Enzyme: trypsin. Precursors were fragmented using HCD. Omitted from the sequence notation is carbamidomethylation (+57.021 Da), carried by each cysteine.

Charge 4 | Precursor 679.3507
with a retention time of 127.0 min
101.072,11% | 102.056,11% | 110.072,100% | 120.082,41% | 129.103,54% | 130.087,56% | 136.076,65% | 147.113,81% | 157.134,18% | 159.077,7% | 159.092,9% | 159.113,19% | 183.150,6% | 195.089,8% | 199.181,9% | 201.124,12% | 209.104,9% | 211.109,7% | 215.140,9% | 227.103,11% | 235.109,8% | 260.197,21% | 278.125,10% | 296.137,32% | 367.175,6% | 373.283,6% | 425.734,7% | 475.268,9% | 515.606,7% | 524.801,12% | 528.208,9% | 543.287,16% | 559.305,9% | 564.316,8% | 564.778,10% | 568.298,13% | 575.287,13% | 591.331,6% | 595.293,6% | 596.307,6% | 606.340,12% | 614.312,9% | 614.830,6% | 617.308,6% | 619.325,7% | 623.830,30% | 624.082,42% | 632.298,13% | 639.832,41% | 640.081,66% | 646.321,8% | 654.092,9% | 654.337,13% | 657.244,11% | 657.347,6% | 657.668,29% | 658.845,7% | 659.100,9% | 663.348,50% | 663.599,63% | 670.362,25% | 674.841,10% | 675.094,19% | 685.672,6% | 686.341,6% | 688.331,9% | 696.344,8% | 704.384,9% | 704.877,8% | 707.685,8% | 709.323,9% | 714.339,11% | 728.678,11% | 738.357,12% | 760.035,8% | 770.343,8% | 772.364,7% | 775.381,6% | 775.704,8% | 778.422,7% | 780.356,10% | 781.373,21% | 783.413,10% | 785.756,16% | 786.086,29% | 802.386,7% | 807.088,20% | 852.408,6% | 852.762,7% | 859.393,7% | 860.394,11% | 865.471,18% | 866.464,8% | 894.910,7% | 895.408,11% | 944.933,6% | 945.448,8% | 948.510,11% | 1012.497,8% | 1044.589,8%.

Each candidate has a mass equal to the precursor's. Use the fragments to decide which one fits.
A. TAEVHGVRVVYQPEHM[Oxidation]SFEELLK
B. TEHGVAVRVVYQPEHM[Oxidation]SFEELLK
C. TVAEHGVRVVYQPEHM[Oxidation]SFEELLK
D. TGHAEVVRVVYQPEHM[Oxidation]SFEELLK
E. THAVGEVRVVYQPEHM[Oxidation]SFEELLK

Candidate D. Totals of matched b and y ions: 20 for A, 20 for B, 21 for C, 24 for D and 20 for E.

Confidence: 0.99
Ions assigned:
101.072: imm. Q
102.056: imm. E
110.072: imm. H
120.082: imm. F
129.103: y1-H2O
130.087: y1-NH3
136.076: imm. Y
147.113: y1
159.077: b2
195.089: int(GH)
209.104: int(HA)
227.103: int(PE)
235.109: int(SF)
260.197: y2
278.125: b3-H2O
296.137: b3
367.175: b4
373.283: y3
425.734: b8(2+)
475.268: b9(2+)
524.801: b10(2+)
543.287: y9-CH4SO(2+)
568.298: b15(3+)
575.287: y9(2+)
595.293: b6
606.340: b11(2+)
617.308: b16(3+)
639.832: y21(4+)
640.081: y21(4+) 13C
646.321: b17(3+)
663.348: p-CH4SO(4+)
663.599: p-CH4SO(4+) 13C
670.362: b12(2+)
674.841: p-H2O(4+)
675.094: p-NH3(4+)
688.331: y11(2+)
738.357: b19(3+)
781.373: b20(3+)
783.413: b14(2+)
807.088: y20(3+)
852.762: y21(3+)
865.471: y7
948.510: y8-CH4SO
1012.497: y8